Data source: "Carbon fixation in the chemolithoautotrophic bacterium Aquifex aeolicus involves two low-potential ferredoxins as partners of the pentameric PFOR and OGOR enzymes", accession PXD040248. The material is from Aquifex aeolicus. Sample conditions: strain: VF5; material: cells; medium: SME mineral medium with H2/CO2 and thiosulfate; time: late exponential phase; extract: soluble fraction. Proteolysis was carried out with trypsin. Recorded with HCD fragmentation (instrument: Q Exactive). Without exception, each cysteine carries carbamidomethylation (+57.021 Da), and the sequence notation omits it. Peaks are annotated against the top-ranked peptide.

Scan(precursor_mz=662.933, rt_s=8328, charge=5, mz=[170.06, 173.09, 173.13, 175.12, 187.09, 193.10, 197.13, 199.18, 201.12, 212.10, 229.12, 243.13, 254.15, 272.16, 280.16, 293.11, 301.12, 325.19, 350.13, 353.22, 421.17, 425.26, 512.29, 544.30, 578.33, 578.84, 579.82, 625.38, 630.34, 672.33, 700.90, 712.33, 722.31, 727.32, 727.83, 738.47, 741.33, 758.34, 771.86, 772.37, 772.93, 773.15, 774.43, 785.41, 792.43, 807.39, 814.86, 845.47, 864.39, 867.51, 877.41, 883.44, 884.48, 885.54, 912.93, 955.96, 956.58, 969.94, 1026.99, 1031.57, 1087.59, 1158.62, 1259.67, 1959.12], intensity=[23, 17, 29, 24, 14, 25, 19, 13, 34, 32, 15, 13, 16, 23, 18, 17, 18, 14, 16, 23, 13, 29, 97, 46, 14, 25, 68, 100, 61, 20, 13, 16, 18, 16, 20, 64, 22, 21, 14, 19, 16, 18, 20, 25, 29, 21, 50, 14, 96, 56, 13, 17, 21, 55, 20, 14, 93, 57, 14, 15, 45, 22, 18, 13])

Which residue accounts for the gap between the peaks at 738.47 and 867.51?
Gap of 129.04 observed, consistent with residue mass 129.04 for glutamate (E).

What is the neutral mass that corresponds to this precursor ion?
That works out to 3309.629 Da: (m/z − 1.00728) × 5.

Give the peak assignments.
175.12 (y1), 425.26 (y3), 512.29 (y4), 625.38 (y5), 738.47 (y6), 867.51 (y7), 1087.59 (y9), 544.30 (y9(2+)), 1158.62 (y10), 579.82 (y10(2+)), 1259.67 (y11), 630.34 (y11(2+)), 792.43 (y14(2+)), 301.12 (b4), 741.33 (b14(2+)), 814.86 (b15(2+)), 864.39 (b16(2+)), 912.93 (b17(2+)), 969.94 (b18(2+)), 173.09 (internal-TA), 173.13 (internal-LS-28), 197.13 (internal-VP), 201.12 (internal-LS), 212.10 (internal-PN), 229.12 (internal-DI), 243.13 (internal-EI), 293.11 (internal-YE), 325.19 (internal-PNI), 350.13 (internal-GYE), 421.17 (internal-AGYE)

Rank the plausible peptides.
GGADILHYDVMDGHFVPNITAGYEILSHIR - very strong

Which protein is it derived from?
Ribulose-phosphate 3-epimerase (rpe, O67098), residues 26 to 55.

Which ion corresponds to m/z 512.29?
m/z: 512.29 | Ion: y4 | Description: the last 4 residues (SHIR), charge 1+